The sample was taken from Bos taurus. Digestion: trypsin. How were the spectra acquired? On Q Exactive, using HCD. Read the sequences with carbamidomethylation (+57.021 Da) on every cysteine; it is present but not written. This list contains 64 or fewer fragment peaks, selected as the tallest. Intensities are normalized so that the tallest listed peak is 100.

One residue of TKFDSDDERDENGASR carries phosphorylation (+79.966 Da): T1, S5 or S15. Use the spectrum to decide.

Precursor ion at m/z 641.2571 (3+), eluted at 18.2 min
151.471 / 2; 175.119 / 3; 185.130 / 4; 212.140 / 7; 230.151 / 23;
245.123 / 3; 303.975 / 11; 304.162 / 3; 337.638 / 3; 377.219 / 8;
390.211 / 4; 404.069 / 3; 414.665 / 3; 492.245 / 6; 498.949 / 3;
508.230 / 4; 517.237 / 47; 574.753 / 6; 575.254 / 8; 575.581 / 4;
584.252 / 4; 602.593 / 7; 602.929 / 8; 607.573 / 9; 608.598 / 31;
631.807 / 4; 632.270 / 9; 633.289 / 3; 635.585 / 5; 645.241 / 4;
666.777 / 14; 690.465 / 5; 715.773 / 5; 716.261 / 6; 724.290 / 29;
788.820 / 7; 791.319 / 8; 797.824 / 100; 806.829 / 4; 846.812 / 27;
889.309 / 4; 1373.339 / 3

When tested against b_2 at 230.151, b_3 at 377.219 and y_14^2+ at 846.812, the placement at S5 holds and the placement at T1 does not. A modification at S5 accounts for y_9^2+ at 517.237, y_10^2+ at 574.753 and y_11^2+ at 632.270, whereas one at S15 does not. The peptide is TKFDS(ph)DDERDENGASR, with the modification on S5.

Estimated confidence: 99%
Fragment ions: 175.119 (y_1), 212.140 (b_2-H2O), 230.151 (b_2), 245.123 (y_2-NH3), 377.219 (b_3), 390.211 (y_4), 492.245 (b_4), 508.230 (y_9-H2O^2+), 517.237 (y_9^2+), 574.753 (y_10^2+), 575.254 (y_10^2+ iso1), 607.573 (y_15^3+), 608.598 (parent-H3PO4^3+), 632.270 (y_11^2+), 633.289 (y_6), 635.585 (parent-NH3^3+), 645.241 (b_10^2+), 666.777 (y_12-H3PO4^2+), 715.773 (y_12^2+), 724.290 (y_13-H3PO4^2+), 791.319 (b_7-H3PO4), 797.824 (y_14-H3PO4^2+), 846.812 (y_14^2+), 889.309 (b_7)